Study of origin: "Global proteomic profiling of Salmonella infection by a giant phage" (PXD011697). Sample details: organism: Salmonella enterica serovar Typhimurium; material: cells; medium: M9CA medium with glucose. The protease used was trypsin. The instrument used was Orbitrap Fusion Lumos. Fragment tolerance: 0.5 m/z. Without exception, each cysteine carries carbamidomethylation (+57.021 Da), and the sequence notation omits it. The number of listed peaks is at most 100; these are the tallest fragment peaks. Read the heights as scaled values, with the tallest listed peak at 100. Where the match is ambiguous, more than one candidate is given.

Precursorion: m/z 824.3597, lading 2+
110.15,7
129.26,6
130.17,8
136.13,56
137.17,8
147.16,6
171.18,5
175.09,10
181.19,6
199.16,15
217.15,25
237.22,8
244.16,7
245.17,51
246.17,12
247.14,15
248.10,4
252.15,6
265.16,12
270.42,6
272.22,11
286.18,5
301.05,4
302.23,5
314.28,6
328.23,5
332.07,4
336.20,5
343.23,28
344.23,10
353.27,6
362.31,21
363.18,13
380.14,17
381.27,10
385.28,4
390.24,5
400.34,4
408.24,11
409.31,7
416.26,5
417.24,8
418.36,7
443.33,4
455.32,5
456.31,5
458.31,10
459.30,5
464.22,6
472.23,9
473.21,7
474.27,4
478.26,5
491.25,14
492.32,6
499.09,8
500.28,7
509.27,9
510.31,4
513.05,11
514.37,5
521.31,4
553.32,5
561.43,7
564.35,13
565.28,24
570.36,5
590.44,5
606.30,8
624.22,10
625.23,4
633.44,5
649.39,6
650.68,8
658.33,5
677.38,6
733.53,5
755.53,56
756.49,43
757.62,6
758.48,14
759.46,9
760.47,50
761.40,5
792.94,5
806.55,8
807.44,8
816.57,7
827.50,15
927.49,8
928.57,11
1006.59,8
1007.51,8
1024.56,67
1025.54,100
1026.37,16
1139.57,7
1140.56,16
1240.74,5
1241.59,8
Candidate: N(deam)EYTDPTAPAEDAPR
P(correct): 0.98
Modified residues: deamidation on N1
Chemical formula: C69H102N18O29
Monoisotopic mass: 1646.7060 Da
Bond coverage: 11 of 14
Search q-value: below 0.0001
Neutral mass: 1646.705 Da
Fragment assignments:
ion	m/z
y10	1024.56
y7	755.53
Y immonium	136.13
b2	245.17
y3	343.23
a2	217.15
a3	380.14
b4-18	491.25
b3	408.24
y2	272.22
y10^2	513.05
b5	624.22
y4	458.31
y1	175.09
b4	509.27
y10-17	1007.51
y10-18	1006.59
b5-18	606.30
y9	927.49
y11	1139.57
b3-18	390.24
y6	658.33
y12	1240.74
b4 isotope	510.31
b5 isotope	625.23